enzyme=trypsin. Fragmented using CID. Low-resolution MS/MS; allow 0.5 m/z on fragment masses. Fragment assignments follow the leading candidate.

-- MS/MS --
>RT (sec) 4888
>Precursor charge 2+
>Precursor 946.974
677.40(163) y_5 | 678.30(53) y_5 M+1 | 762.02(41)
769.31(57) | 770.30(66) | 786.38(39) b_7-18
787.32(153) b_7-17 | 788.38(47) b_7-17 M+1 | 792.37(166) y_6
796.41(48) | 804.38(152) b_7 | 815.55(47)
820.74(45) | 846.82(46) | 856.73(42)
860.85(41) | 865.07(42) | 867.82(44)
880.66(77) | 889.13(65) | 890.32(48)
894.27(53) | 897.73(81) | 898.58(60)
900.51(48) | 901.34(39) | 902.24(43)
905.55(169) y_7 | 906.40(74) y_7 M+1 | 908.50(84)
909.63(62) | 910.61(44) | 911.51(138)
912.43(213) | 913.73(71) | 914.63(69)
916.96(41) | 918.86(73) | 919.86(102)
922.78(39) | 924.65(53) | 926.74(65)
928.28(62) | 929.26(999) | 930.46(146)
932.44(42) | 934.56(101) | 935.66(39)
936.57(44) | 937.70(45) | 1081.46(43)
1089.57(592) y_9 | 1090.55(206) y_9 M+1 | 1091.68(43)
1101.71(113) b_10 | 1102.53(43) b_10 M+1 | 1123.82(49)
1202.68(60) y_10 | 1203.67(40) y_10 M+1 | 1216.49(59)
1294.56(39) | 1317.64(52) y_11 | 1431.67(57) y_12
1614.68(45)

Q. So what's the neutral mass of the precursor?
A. 1891.933 Da = 2 × (m/z − 1.00728).

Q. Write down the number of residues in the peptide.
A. Length: 16 residues.

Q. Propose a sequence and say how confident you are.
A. SNFLNDLPSLDPELYR
How sure: 99%

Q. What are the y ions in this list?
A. y5, y6, y7, y9, y10, y11 and y12.

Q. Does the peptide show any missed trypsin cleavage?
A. No missed cleavages.

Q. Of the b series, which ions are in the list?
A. b7 and b10.